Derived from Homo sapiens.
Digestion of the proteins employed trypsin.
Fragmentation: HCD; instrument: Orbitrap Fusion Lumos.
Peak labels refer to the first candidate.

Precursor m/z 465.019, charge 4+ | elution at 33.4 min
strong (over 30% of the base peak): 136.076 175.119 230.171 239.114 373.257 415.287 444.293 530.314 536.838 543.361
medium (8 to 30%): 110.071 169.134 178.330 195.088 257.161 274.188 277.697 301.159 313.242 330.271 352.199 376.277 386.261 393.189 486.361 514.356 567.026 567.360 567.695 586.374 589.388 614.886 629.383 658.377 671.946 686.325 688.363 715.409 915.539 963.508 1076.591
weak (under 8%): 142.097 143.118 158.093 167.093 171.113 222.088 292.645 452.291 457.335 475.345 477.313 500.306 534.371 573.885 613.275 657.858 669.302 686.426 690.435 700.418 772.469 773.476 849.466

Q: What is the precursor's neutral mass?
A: (m/z − 1.00728) × 4 = 1856.047 Da.

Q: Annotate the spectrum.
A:
- y1, 175.119
- y2, 274.188
- y3, 373.257
- y4, 444.293
- y5, 543.361
- y7, 715.409
- y8++, 536.838
- y9++, 586.374
- y10++, 614.886
- b2, 239.114
- b3, 352.199
- b6, 686.325
- b10++, 657.858
- y1-NH3, 158.093
- y2-NH3, 257.161
- b6-NH3, 669.302
- internal VA-CO, 143.118
- internal VA, 171.113
- internal K(+229.16)G, 415.287
- internal VK(+229.16), 457.335
- internal GVK(+229.16), 514.356
- internal K(+229.16)GD, 530.314
- internal VK(+229.16)GD, 629.383
- imm. H, 110.071
- imm. Y, 136.076
- tag ion, 230.171

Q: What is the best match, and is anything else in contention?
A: {"THINYGVK(+229.16)GDVAVVR": 0.99}

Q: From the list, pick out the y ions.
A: y1, y2, y3, y4, y5, y7, y8, y9 and y10.

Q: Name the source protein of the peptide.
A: Trifunctional enzyme subunit alpha, mitochondrial (HADHA, P40939), residues 39 to 53.

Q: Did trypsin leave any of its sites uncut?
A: The missed-cleavage count is 1, with no cut after K8.

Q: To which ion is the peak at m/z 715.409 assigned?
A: The peak at m/z 715.409 comes from y7, that is, the last 7 residues (GDVAVVR), charge 1+.